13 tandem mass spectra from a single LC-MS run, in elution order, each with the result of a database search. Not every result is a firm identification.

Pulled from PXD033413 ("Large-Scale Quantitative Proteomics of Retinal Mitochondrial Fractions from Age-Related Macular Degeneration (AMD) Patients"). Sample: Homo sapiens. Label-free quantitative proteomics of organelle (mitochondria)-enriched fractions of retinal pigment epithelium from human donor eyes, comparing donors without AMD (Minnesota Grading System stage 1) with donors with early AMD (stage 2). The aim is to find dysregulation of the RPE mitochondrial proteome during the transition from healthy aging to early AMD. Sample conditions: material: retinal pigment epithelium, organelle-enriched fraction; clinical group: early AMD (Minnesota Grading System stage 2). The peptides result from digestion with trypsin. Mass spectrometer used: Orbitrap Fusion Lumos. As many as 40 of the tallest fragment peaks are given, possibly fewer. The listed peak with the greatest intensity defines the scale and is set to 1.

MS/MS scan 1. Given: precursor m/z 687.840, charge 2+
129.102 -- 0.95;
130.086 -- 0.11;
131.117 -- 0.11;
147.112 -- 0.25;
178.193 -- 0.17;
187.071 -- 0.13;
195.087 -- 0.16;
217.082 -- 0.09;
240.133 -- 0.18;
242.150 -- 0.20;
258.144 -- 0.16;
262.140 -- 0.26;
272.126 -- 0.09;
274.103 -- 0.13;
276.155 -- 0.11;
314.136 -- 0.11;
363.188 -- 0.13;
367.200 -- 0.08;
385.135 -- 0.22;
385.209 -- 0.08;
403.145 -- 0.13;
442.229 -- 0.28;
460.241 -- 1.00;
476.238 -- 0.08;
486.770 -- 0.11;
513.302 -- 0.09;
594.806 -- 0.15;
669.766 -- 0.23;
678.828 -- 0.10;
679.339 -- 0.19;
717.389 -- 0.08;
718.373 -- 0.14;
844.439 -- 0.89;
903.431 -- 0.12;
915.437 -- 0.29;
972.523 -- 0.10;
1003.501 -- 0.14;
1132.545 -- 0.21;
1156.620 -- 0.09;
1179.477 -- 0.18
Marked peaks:
147.112  y1 +K
262.140  y2 +D
363.188  y3 +T
460.241  y4 +P
844.439  y8
972.523  y9 +K
486.770  y9++
594.806  y11++ +SE
187.071  b2 +AD
274.103  b3 +S
403.145  b4 +E
915.437  b9
129.102  y1-H2O
130.086  y1-NH3
442.229  y4-H2O
385.135  b4-H2O
678.828  precursor-H2O++
217.082  internal SE
240.133  internal EK-H2O
258.144  internal EK
272.126  internal PSS
314.136  internal PTD
385.209  internal PSSI
Best hit: ADSEKPSSIPTDK, secure, 99%
Modifications: none
Formula: C57H95N15O24
Cleavage: one end was not made by the enzyme

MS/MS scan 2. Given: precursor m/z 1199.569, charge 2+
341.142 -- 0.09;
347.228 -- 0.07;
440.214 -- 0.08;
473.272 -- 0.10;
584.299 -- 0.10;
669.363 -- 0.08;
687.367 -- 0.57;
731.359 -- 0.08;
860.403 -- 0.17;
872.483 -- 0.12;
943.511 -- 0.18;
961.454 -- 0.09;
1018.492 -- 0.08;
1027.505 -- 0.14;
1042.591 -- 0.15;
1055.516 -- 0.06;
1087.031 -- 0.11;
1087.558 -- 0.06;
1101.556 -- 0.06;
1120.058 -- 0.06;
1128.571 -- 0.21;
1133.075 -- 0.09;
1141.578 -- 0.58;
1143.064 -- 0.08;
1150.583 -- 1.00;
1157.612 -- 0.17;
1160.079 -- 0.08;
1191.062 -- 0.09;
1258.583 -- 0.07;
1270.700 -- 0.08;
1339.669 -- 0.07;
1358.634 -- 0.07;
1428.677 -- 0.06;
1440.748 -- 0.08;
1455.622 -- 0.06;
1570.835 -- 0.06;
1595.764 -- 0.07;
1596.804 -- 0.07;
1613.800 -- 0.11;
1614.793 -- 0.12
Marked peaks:
347.228  y3 +VTK
687.367  y6 +PNE
872.483  y8 +GK
943.511  y9 +A
1042.591  y10 +V
1157.612  y11 +D
1270.700  y12 +I
473.272  b4
731.359  b6 +EE
860.403  b7 +E
961.454  b8 +T
1455.622  b12
669.363  y6-H2O
1440.748  y14-H3PO4
1018.492  y18-H2O++
584.299  b5-H2O
1258.583  b11-H3PO4
1428.677  b13-H3PO4
1613.800  b15-H3PO4
1150.583  precursor-H3PO4++
1191.062  precursor-NH3++
440.214  internal PNEV
1614.793  b15-H3PO4 iso1
Best hit: KESKEEETS(ph)IDVAGKPNEVTK, probable, 95%
Modifications: phosphorylation on S9
Formula: C97H165N26O42P

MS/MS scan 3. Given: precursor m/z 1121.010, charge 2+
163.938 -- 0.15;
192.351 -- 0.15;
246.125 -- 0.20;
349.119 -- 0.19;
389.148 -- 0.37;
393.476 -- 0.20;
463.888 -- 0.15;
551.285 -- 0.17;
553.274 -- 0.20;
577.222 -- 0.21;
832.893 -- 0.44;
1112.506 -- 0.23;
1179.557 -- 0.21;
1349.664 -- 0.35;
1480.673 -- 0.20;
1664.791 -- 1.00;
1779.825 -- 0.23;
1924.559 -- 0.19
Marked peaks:
551.285  y4
1179.557  y9
1349.664  y11 +GL
1664.791  y14 +PSM
832.893  y14++
1779.825  y15 +D
349.119  b3 +TSC(cam)
577.222  b5 +ID
1112.506  precursor-NH3++
389.148  internal C(cam)ID
Best hit: TSC(cam)IDPSMGLNEEQKEFQK, probable, 90%
Modifications: carbamidomethylation on C3
Formula: C93H149N25O35S2
Cleavage: one end was not made by the enzyme

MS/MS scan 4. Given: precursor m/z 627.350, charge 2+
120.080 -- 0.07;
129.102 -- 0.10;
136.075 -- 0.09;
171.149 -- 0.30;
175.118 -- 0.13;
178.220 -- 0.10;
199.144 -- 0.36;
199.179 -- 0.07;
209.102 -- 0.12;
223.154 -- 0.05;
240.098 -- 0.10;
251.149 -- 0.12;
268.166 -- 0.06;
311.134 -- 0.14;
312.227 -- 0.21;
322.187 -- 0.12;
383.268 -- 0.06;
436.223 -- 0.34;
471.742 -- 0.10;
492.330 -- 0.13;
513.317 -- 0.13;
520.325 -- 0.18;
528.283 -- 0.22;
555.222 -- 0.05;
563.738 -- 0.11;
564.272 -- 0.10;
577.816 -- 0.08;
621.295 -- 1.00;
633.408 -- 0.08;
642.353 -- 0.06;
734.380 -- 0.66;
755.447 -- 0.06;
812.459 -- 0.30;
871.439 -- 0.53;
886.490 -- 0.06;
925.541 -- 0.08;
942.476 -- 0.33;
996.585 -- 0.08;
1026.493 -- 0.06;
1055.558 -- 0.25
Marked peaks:
175.118  y1 +R
564.272  y6
621.295  y7 +G
734.380  y8 +L
871.439  y9 +H
436.223  y9++
942.476  y10 +A
471.742  y10++
1055.558  y11 +L
528.283  y11++
577.816  y12++ +V
199.144  b2 +VV
312.227  b3 +L
383.268  b4 +A
520.325  b5 +H
633.408  b6 +L
171.149  a2
492.330  a5
209.102  internal AH
223.154  internal HL-CO
251.149  internal HL
322.187  internal LAH
Best hit: VVLAHLGGGSTSR, secure, 99%
Modifications: none
Formula: C53H92N18O17
Cleavage: one end was not made by the enzyme

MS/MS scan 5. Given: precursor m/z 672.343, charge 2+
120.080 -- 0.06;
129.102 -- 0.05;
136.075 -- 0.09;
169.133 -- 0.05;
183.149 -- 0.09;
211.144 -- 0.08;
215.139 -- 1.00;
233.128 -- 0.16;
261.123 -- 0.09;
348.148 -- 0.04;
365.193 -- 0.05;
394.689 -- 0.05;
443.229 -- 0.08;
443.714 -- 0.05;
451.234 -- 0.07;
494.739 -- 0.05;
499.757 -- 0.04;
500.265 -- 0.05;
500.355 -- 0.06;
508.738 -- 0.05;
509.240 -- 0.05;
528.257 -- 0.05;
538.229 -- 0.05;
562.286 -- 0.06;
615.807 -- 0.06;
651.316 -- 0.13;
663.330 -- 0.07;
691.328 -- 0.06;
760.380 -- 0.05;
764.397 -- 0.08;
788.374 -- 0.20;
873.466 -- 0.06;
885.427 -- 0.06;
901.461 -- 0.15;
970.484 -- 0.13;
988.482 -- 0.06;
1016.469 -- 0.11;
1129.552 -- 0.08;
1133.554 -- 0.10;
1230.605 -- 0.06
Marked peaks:
215.139  y2 +PV
443.229  y4 +PM
970.484  y8
1133.554  y9 +Y
1230.605  y10 +P
615.807  y10++
211.144  b2 +IP
651.316  b5 +YYN
764.397  b6 +I
901.461  b7 +H
451.234  b7++
499.757  b8++ +P
1129.552  b9 +M
183.149  a2
873.466  a7
663.330  precursor-H2O++
233.128  internal PY-CO
261.123  internal PY
365.193  internal NIH
528.257  internal YNIH
538.229  internal PYYN
788.374  internal PYYNIH
136.075  Y immonium
Best hit: IPYYNIHPMPV, secure, 99%
Modifications: none
Formula: C65H94N14O15S
Cleavage: one end was not made by the enzyme

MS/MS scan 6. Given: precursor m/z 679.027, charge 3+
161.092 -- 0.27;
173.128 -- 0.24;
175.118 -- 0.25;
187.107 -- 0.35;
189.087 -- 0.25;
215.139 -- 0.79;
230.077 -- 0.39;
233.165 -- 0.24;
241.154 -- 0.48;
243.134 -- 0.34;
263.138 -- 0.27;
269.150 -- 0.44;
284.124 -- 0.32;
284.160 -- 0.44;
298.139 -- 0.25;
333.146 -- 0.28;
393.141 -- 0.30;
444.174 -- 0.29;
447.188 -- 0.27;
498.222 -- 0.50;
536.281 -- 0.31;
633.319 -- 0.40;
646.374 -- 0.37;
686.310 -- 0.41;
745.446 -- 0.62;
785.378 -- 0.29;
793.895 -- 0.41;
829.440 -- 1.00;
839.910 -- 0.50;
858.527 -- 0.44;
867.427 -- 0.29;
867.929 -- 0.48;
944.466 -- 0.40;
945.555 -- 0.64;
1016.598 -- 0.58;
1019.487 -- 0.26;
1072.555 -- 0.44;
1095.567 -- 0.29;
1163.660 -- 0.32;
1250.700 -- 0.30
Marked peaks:
646.374  y5
745.446  y6 +V
858.527  y7 +L
945.555  y8 +S
1016.598  y9 +A
1163.660  y10 +F
1250.700  y11 +S
686.310  b6
785.378  b7 +V
1019.487  b9 +SF
Best hit: AKQN(deam)DQVSFASLVEELKK, uncertain, 60% or AKQNDQ(deam)VSFASLVEELKK, outside chance, 15% or AKQ(deam)NDQVSFASLVEELKK, outside chance, 10%

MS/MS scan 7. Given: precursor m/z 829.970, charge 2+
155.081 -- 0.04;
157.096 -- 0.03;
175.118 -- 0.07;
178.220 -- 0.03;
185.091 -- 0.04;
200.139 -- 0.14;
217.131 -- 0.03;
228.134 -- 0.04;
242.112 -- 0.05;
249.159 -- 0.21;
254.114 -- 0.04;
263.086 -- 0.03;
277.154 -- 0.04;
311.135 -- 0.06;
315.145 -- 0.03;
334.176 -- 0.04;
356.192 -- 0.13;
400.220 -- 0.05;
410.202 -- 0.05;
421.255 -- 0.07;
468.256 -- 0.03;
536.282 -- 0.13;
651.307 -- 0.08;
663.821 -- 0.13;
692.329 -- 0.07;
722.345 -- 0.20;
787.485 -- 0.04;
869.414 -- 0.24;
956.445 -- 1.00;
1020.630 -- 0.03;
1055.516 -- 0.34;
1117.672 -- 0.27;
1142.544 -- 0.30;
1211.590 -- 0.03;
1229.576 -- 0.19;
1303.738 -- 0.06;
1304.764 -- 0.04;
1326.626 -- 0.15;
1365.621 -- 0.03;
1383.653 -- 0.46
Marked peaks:
468.256  y4
1117.672  y11
1303.738  y12 +W
228.134  b2 +NI
356.192  b3 +Q
200.139  a2
Best hit: NIQWPLGIVAVHPSK, favoured, 70%

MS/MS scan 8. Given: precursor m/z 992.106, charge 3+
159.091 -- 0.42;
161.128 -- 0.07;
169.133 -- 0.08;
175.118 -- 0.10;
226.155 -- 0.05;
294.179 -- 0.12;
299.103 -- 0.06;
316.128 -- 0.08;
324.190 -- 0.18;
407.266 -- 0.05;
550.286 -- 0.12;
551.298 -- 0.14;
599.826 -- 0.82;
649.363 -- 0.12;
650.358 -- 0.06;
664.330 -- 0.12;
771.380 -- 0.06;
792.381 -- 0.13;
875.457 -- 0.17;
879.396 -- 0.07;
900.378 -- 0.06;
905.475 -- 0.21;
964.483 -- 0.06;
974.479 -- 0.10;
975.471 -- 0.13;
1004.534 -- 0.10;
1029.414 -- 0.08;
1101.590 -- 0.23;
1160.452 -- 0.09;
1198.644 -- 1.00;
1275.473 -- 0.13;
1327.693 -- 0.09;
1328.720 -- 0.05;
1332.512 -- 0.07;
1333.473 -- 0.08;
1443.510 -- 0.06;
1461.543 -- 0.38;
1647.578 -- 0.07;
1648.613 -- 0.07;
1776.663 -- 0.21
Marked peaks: no assignments
Best hit: no confident match

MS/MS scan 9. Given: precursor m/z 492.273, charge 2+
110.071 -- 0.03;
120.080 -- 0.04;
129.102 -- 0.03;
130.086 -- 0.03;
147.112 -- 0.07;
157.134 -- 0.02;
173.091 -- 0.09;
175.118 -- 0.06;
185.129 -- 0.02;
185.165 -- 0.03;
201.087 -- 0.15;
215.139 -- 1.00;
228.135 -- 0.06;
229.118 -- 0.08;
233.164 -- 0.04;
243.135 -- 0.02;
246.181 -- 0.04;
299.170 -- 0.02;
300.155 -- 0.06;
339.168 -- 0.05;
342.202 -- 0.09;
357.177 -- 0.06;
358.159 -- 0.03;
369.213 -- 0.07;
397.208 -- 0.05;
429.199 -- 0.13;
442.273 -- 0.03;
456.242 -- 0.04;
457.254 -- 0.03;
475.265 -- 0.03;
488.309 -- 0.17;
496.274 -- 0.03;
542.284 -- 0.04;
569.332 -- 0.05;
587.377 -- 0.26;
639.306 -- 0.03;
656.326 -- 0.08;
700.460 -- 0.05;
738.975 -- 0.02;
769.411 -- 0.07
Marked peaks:
215.139  y2 +PV
442.273  y4 +NI
201.087  b2 +AE
300.155  b3 +V
429.199  b4 +E
542.284  b5 +I
656.326  b6 +N
769.411  b7 +I
639.306  b6-NH3
173.091  a2
228.135  internal IN
229.118  internal EV
243.135  internal EI
339.168  internal EIN-H2O
342.202  internal VEI
357.177  internal EIN
358.159  internal EVE
Best hit: AEVEINIPV, secure, 99%
Modifications: none
Formula: C44H74N10O15
Cleavage: one end was not made by the enzyme

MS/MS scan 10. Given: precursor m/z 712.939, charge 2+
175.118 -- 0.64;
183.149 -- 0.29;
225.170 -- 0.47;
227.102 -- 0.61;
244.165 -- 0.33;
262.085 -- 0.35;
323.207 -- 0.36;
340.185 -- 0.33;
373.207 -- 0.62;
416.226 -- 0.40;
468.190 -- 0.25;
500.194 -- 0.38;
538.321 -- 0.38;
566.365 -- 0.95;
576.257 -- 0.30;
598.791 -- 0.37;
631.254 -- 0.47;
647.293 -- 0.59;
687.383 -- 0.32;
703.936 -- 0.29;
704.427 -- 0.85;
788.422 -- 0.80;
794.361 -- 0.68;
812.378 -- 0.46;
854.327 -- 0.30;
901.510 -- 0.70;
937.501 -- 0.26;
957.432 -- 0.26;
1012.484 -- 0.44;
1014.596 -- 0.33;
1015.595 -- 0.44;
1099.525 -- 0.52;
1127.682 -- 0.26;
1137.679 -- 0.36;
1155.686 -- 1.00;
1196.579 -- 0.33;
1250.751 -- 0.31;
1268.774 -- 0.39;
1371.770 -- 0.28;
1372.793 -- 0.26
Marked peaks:
175.118  y1 +R
1155.686  y10
1268.774  y11 +I
1137.679  b10
1250.751  b11 +L
703.936  precursor-H2O++
704.427  precursor-NH3++
Best hit: RIPLWLTGSLLR, favoured, 80%

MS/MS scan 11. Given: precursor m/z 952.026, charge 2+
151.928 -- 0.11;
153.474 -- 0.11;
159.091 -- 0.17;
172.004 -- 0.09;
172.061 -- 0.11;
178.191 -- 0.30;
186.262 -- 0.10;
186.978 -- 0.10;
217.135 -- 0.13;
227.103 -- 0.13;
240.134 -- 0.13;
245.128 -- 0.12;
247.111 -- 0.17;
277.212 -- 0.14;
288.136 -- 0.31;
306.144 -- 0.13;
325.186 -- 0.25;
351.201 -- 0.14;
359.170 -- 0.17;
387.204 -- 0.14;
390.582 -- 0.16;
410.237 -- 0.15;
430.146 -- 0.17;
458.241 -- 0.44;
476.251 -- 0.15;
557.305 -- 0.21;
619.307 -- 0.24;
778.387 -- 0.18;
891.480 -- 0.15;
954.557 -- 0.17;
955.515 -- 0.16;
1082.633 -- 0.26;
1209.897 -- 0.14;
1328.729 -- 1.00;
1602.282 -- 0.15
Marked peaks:
247.111  y2 +PM
778.387  y7
891.480  y8 +L
1328.729  y12
306.144  b3 +FGT
476.251  b5 +VA
288.136  b3-H2O
387.204  b4-H2O
458.241  b5-H2O
557.305  b6-H2O
325.186  internal PNI
Best hit: FGTVAVPNILLFQGAKPM, probable, 90%
Modifications: none
Formula: C90H143N21O22S
Cleavage: one end was not made by the enzyme

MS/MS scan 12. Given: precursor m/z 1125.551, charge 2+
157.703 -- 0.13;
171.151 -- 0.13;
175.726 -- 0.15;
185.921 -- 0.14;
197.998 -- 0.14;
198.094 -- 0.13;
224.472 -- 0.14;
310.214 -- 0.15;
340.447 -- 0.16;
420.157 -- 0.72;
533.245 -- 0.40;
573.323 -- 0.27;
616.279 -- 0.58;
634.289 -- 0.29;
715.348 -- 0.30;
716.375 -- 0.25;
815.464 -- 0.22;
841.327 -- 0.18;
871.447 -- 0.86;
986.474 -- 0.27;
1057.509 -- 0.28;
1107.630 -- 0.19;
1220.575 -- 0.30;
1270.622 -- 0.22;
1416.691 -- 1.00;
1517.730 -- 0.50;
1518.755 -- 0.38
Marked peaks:
573.323  y5
871.447  y9
986.474  y10 +D
1057.509  y11 +A
1220.575  y12 +Y
1416.691  y14 +PV
1517.730  y15 +T
420.157  b3 +C(pyrocam)YL
533.245  b4 +I
634.289  b5 +T
616.279  b5-H2O
715.348  b6-H2O
Best hit: C(pyrocam)YLITVTPVYADGPGSPESIK, favoured, 70%

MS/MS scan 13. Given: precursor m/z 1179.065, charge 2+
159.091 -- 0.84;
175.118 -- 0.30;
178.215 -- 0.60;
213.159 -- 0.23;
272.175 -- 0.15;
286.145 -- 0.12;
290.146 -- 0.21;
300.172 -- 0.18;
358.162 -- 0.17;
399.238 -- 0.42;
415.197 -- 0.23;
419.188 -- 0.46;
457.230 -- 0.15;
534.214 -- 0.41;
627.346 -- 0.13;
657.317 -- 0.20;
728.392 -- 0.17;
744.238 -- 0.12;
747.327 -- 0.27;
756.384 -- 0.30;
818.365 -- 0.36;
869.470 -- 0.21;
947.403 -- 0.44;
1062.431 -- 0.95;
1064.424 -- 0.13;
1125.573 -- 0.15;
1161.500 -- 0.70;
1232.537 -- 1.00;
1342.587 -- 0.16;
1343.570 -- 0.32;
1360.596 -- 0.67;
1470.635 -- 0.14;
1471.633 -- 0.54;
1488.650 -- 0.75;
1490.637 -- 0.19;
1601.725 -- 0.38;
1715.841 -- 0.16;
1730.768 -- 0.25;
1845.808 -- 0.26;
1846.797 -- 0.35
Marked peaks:
175.118  y1 +R
1232.537  y9
1360.596  y10 +Q
1488.650  y11 +Q
1601.725  y12 +L
1730.768  y13 +E
627.346  b5
756.384  b6 +E
869.470  b7 +L
1125.573  b9 +QQ
286.145  y2-NH3
1342.587  y10-H2O
1343.570  y10-NH3
1470.635  y11-H2O
1471.633  y11-NH3
728.392  a6
Best hit: EKQLQELQQQQEEEER(cit)QR, favoured, 80%